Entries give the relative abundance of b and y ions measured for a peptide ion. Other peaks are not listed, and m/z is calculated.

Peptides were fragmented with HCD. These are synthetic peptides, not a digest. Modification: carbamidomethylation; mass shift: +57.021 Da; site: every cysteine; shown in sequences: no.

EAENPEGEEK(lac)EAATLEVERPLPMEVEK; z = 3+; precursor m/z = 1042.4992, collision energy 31
147.113  0.10 y1
201.087  0.27 b2
276.155  0.09 y2
330.130  0.28 b3
375.224  0.08 y3
444.173  0.26 b4
471.752  0.01 y8²⁺
504.266  0.03 y4
541.225  0.04 b5
549.802  0.02 y9²⁺
593.249  0.01 b10²⁺
614.324  0.01 y10²⁺
635.307  0.01 y5
663.858  0.05 y11²⁺
670.268  0.06 b6
727.289  0.03 b7
728.379  0.08 y12²⁺
732.360  0.16 y6
784.921  0.06 y13²⁺
835.445  0.10 y14²⁺
845.444  0.01 y7
856.332  0.08 b8
870.964  0.14 y15²⁺
906.482  0.30 y16²⁺
942.496  0.09 y8
971.004  0.30 y17²⁺
985.375  0.03 b9
1014.450  0.01 b18²⁺
1071.062  0.29 y18²⁺
1098.598  0.05 y9
1135.583  0.43 y19²⁺
1185.491  0.02 b10
1197.569  0.01 b21²⁺
1200.104  0.13 y20²⁺
1227.640  0.06 y10
1228.615  0.77 y21²⁺
1246.095  0.01 b22²⁺
1293.136  0.13 y22²⁺
1314.533  0.01 b11
1326.709  0.04 y11
1341.663  1.00 y23²⁺
1385.570  0.02 b12
1398.684  0.11 y24²⁺
1455.751  0.01 y12
1456.607  0.01 b13
1463.205  0.01 y25²⁺
1568.835  0.01 y13
1669.883  0.04 y14
1740.920  0.02 y15
1811.957  0.01 y16
1941.000  0.01 y17

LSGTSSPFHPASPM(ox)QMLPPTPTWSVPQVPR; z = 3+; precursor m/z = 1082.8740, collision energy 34
175.119  0.69 y1
201.123  0.42 b2
371.240  1.00 y3
1069.579  0.61 y9
1082.526  0.63 b11

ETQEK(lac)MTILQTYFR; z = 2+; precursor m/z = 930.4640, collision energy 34
175.119  0.41 y1
231.098  0.04 b2
322.187  0.14 y2
359.156  0.11 b3
485.251  0.17 y3
488.199  0.11 b4
586.298  0.26 y4
688.315  0.06 b5
714.357  0.31 y5
827.441  0.75 y6
940.525  0.39 y7
1041.573  0.95 y8
1172.613  1.00 y9
1372.729  0.49 y10
1501.772  0.24 y11

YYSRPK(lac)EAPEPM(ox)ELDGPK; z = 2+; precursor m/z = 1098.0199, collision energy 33
147.113  0.11 y1
244.166  0.26 y2
301.187  1.00 y3
416.214  0.19 y4
529.298  0.15 y5
570.267  0.19 b4
658.341  0.09 y6
902.429  0.07 y8
996.479  0.13 b7
1067.516  0.22 b8
1293.611  0.48 b10

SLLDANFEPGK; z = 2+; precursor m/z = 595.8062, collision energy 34
147.113  0.24 y1
201.123  0.62 b2
204.134  0.18 y2
301.187  1.00 y3
314.207  0.07 b3
430.230  0.09 y4
552.290  0.21 y10²⁺
577.298  0.10 y5
691.341  0.11 y6
762.378  0.21 y7
877.405  0.43 y8
990.489  0.38 y9

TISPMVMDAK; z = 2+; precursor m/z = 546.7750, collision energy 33
147.113  0.29 y1
215.139  0.63 b2
218.150  0.35 y2
302.171  0.13 b3
333.177  0.15 y3
396.193  0.25 y7²⁺
439.709  0.05 y8²⁺
464.217  0.32 y4
563.286  0.28 y5
694.326  0.28 y6
760.373  0.07 b7
791.379  0.55 y7
878.411  1.00 y8

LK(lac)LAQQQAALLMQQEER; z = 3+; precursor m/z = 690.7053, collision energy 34
175.119  0.34 y1
217.106  0.04 y3²⁺
304.162  0.17 y2
313.697  0.15 b5²⁺
314.207  0.33 b2
345.164  0.01 y5²⁺
377.727  0.29 b6²⁺
410.685  0.02 y6²⁺
427.292  0.24 b3
433.204  0.11 y3
441.756  0.39 b7²⁺
467.227  0.01 y7²⁺
477.274  0.51 b8²⁺
498.329  0.29 b4
512.793  0.09 b9²⁺
523.769  0.01 y8²⁺
561.263  0.22 y4
626.387  0.29 b5
689.321  0.42 y5
754.446  0.15 b6
820.362  1.00 y6
882.504  0.07 b7
933.446  0.75 y7
953.541  0.07 b8
1024.579  0.19 b9
1046.530  0.51 y8
1117.567  0.45 y9
1137.663  0.04 b10
1188.604  0.27 y10
1316.663  0.04 y11
1444.721  0.01 y12

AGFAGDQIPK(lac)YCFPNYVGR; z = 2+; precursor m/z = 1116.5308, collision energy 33
129.066  0.11 b2
175.119  0.63 y1
232.140  0.39 y2
276.134  0.72 b3
331.209  0.23 y3
347.171  0.27 b4
404.193  0.16 b5
494.272  0.18 y4
519.220  0.34 b6
608.315  0.04 y5
647.278  0.40 b7
690.816  0.02 b12²⁺
705.368  1.00 y6
760.362  0.21 b8
852.436  0.43 y7
1885.890  0.03 y15

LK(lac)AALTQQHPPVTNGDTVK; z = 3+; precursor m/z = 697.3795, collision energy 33
147.113  0.14 y1
246.181  0.07 y2
314.207  0.39 b2
347.229  0.12 y3
385.245  0.15 b3
456.282  0.09 b4
462.256  0.03 y4
514.275  0.16 y10²⁺
569.366  0.03 b5
582.804  0.03 y11²⁺
633.320  0.03 y6
734.368  0.10 y7
761.386  0.14 y14²⁺
817.928  0.13 y15²⁺
853.447  0.22 y16²⁺
872.455  0.04 b16²⁺
888.966  0.46 y17²⁺
930.489  0.19 y9
989.024  0.05 y18²⁺
1027.542  1.00 y10
1164.601  0.15 y11
1292.659  0.04 y12

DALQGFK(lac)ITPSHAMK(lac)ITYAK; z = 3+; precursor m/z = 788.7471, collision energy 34
147.113  0.23 y1
187.071  0.81 b2
218.150  0.26 y2
298.176  0.02 y5²⁺
300.155  0.42 b3
381.213  0.27 y3
428.214  0.04 b4
482.261  0.29 y4
485.235  0.05 b5
567.802  0.23 y9²⁺
595.345  0.16 y5
611.318  0.13 y10²⁺
659.845  0.48 y11²⁺
710.369  0.58 y12²⁺
766.911  0.16 y13²⁺
795.461  0.15 y6
866.969  0.21 y14²⁺
926.502  0.20 y7
940.503  0.17 y15²⁺
969.014  0.43 y16²⁺
997.539  0.26 y8
1033.043  0.06 y17²⁺
1089.585  0.14 y18²⁺
1109.564  0.09 b19²⁺
1134.598  0.17 y9
1221.630  0.17 y10
1318.682  1.00 y11
1419.730  0.55 y12
1532.814  0.23 y13